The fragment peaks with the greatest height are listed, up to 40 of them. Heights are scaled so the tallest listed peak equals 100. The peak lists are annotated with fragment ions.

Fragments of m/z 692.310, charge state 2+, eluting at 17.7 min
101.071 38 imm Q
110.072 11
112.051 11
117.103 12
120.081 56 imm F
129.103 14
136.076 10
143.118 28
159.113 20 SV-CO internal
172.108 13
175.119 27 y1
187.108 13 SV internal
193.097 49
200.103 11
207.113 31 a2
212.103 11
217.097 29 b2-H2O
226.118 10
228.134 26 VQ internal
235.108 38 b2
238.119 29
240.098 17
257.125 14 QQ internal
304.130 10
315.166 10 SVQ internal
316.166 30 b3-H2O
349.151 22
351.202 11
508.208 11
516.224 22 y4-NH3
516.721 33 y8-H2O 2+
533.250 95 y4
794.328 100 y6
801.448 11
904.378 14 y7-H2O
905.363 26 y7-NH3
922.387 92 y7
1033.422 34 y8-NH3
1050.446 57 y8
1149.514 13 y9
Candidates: {"FSVQQTC[Carbamidomethyl]PTC[Carbamidomethyl]R": 0.99}
Modifications: carbamidomethylation on C7 and carbamidomethylation on C10; Elemental formula: C56H90N18O19S2; Theoretical neutral mass: 1382.6071 Da; Cleavages seen: 6 of 10; Termini: one end was not made by the enzyme; Residues the ladder does not order: F1-S2, T6-C7, P8-C10

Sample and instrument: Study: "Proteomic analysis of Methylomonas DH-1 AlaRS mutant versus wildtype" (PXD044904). The sample analysed here came from Methylomonas sp. Experimental condition: strain: DH-1; material: cells; medium: nitrate mineral salts medium with 20% methane. enzyme=trypsin. Setup: Q Exactive Plus, HCD.